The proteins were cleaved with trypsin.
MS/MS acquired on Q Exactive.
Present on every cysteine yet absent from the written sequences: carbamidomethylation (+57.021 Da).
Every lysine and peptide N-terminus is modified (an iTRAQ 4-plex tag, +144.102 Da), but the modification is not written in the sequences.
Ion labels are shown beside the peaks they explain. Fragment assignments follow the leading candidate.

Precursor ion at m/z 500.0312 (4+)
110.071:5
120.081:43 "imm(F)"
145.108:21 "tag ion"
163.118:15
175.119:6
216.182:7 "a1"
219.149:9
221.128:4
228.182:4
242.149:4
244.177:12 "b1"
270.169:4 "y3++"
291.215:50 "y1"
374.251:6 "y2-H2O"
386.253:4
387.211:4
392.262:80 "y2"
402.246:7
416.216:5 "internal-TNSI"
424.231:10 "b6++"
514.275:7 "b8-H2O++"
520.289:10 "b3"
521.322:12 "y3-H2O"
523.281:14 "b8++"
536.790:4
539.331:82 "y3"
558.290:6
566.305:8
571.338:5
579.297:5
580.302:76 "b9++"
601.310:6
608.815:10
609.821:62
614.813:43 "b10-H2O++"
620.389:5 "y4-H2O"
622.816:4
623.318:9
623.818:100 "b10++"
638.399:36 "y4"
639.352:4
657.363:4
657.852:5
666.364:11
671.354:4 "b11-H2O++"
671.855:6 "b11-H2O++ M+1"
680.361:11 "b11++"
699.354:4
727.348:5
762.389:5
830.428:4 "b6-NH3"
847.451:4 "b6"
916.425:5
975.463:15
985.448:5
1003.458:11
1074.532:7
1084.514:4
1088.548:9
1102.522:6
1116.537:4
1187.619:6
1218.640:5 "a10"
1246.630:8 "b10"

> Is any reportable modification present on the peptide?
None.

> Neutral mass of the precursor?
A neutral mass of 1996.096 Da follows from (m/z − 1.00728) × 4.

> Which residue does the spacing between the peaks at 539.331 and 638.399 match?
The separation is 99.068, consistent with valine (V) at residue mass 99.068.

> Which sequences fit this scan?
VFEGNRPTNSIVFTK, probability 99%

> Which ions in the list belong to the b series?
b1, b3, b6, b8, b9, b10 and b11.

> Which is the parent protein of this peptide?
Glucose-6-phosphate isomerase (Gpi, P06745), residues 467 to 481.